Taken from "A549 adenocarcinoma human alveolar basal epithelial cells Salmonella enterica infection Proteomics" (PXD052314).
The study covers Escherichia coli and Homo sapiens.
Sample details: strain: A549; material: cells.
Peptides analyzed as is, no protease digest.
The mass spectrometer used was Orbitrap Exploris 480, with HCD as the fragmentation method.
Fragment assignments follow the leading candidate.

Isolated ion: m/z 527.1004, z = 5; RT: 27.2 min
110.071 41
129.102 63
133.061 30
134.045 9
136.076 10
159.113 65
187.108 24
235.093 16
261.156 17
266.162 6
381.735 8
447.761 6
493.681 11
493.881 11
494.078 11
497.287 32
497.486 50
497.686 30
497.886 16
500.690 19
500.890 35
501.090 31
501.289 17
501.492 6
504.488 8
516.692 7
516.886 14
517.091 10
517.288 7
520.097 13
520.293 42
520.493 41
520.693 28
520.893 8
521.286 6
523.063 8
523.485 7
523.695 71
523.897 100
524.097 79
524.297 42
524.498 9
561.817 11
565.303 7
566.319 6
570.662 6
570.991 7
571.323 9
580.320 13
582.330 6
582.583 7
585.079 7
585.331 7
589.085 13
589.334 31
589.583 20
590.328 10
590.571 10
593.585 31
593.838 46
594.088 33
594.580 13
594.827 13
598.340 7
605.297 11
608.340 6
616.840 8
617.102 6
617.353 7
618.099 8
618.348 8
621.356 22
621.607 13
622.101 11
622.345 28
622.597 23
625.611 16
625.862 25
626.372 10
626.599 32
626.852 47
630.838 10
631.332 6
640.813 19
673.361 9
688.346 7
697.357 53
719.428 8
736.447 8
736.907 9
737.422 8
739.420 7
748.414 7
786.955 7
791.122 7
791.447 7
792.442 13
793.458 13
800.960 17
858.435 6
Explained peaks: 133.06 y(1), 261.16 y(2), 736.45 y(6), 793.46 y(7), 447.76 y(8)^2, 792.44 y(20)^3, 129.10 b(2)^2, 719.43 b(12)^2, 800.96 b(13)^2, 791.12 b(20)^3, 523.70 p-NH3^5, 110.07 imm H, 136.08 imm Y, 523.90 p-NH3^5 13C, 524.10 p-NH3^5 13C2, 524.30 p-NH3^5 13C3
Peptide candidates:
1. KKVNARERIVGWYHTGPKLHKN: very likely
Mods: none
Theoretical neutral mass: 2630.4670 Da
Precursor error: -0.5 ppm
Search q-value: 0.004
From protein: 26S proteasome non-ATPase regulatory subunit 7 (PSMD7, P51665)
Protein's organism: Homo sapiens